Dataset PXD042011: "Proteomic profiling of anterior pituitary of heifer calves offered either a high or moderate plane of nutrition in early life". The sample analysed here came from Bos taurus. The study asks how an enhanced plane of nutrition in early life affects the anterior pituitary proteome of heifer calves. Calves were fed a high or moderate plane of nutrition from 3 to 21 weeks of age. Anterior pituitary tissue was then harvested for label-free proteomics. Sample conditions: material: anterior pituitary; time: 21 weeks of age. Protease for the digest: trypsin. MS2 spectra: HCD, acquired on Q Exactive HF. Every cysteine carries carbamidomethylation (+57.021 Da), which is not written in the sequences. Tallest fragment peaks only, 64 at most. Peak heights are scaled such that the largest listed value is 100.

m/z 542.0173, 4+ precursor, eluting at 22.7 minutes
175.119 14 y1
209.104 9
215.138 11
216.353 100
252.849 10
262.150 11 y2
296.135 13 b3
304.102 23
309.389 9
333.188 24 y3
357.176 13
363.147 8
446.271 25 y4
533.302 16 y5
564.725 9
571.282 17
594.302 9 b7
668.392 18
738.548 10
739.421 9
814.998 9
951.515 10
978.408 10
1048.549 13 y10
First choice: GTHLGGASGQGGHPPGYTSLASR
Chance of being right: 90%
Formula: C91H141N31O31 | Explained intensity: 31% | Bonds covered: 8 of 22 | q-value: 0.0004 | From protein: EMILIN-1 (EMILIN1, E1BLS8) | Taxon: Bos taurus | Neutral mass: 2164.040 Da | Residues whose order the peaks leave open: G1-H3, L4-A7, S8-H13, P14-T18